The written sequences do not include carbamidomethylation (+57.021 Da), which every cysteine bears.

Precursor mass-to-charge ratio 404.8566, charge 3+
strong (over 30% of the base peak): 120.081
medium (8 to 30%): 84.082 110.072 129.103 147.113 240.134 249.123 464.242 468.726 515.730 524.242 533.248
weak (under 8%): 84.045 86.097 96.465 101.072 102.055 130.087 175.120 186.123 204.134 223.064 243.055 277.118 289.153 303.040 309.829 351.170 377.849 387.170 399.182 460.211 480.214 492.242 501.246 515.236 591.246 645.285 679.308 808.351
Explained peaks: 84.05 (immonium E-H2O); 84.08 (immonium K-NH3); 101.07 (immonium Q); 102.06 (immonium E); 120.08 (immonium F); 129.10 (y1-H2O); 130.09 (y1-NH3); 147.11 (y1); 186.12 (y2-H2O); 204.13 (y2); 249.12 (a2); 277.12 (b2); 351.17 (y3); 399.18 (precursor-NH3^3+); 460.21 (y8-NH3^2+); 468.73 (y8^2+); 480.21 (y4); 501.25 (y9-CH4SO^2+); 524.24 (y9-H2O^2+); 533.25 (y9^2+); 591.25 (y5-NH3); 679.31 (y6); 808.35 (y7)
Top candidate: FEKEAQEM[+15.9949]GK, probability 99%
Molecular formula: C51H81N13O19S
Calculated monoisotopic mass: 1211.5492 Da
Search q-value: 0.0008
Measured neutral mass: 1211.548 Da
Order not shown by the fragments: A5-Q6

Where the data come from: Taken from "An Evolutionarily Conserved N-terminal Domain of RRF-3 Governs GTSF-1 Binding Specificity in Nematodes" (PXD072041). Species listed for the study: Caenorhabditis briggsae and Pristionchus pacificus. Recorded for this sample: material: whole animals (gravid adults); genotype: wild type; treatment: IgG control (rabbit IgG); time: adult; extract: immunoprecipitation. Proteolytic enzyme: trypsin. Fragmentation by HCD; spectra measured on Q Exactive Plus.